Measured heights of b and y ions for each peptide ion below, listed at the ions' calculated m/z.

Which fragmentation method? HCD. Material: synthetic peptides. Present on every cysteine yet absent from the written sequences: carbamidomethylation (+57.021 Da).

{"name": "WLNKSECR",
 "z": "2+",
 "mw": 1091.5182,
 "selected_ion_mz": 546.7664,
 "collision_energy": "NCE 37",
 "Mz": [175.119,300.171,335.150,340.163,397.185,453.727,464.192,551.224,679.319,793.362,906.446,918.414],
 "RelativeIntensity": [370,160,180,80,140,150,120,789,370,999,320,70],
 "annotation": ["y1","b2","y2","y5++","y6++","y7++","y3","y4","y5","y6","y7","b7"]}

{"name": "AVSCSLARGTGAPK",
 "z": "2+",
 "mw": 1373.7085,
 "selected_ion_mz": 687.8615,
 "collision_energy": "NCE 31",
 "Mz": [147.113,171.113,244.166,258.145,315.203,372.224,473.272,479.277,505.208,530.293,530.764,559.293,566.282,602.809,652.343,686.394,757.432,845.430,870.516,902.451,957.548,1003.499,1060.520,1117.578,1131.557,1204.610],
 "RelativeIntensity": [100,170,979,60,50,70,20,20,10,60,30,130,20,669,110,50,130,50,80,20,160,50,90,100,999,300],
 "annotation": ["y1","b2","y2","b3","y3","y4","y5","y10++","b5","y6","b11++","y11++","b12++","y12++","y13++","y7","y8","b8","y9","b9","y10","b10","b11","y11","b12","y12"]}

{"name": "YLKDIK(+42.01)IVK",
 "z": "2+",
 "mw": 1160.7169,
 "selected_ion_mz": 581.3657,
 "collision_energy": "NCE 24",
 "Mz": [147.113,246.181,277.155,359.265,402.237,405.250,443.292,458.779,499.834,520.277,529.371,642.455,757.482,803.466,885.577,916.550,998.661,1015.619],
 "RelativeIntensity": [170,100,240,20,20,30,999,40,360,80,50,120,509,90,739,140,70,170],
 "annotation": ["y1","y2","b2","y3","b6++","b3","y7++","b7++","y8++","b4","y4","y5","y6","b6","y7","b7","y8","b8"]}